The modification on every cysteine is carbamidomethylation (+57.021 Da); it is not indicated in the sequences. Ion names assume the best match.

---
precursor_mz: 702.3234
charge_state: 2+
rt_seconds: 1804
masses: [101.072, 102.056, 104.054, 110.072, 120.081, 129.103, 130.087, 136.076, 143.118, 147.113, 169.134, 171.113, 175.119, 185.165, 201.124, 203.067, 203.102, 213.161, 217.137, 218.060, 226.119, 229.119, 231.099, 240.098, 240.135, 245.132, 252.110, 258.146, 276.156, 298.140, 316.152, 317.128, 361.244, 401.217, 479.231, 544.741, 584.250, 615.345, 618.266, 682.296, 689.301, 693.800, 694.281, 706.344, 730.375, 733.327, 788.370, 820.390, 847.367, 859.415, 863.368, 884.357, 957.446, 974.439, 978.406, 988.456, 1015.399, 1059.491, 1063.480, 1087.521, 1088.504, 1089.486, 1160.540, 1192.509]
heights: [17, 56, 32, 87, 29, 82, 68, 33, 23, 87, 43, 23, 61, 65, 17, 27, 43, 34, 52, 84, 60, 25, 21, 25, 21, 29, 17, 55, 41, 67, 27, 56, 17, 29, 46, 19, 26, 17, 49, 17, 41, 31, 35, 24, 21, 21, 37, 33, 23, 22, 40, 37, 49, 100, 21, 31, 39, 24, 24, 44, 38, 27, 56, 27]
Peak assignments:
m/z 147.113: y1
m/z 276.156: y2
m/z 706.344: y6
m/z 820.390: y7
m/z 957.446: y8
m/z 479.231: y8^2
m/z 203.067: b2
m/z 316.152: b3
m/z 584.250: b5
m/z 884.357: b8
m/z 1015.399: b9
m/z 129.103: y1-H2O
m/z 130.087: y1-NH3
m/z 258.146: y2-H2O
m/z 298.140: b3-H2O
m/z 693.800: precursor-NH3^2
m/z 102.056: Imm-E
m/z 104.054: Imm-M
m/z 110.072: Imm-H
Likeliest peptide: DSLMHNGEMLEK
Match confidence: almost certain, 99%
Modified residues: none
Theoretical neutral mass: 1402.6221 Da
Error: +7.2 ppm
Explained intensity: 37%
Bond coverage: 9 of 11
Measured neutral mass: 1402.632 Da
Stretches of unproven order: D1-S2, G7-E8

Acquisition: The sample was digested using trypsin. Fragmentation technique: HCD.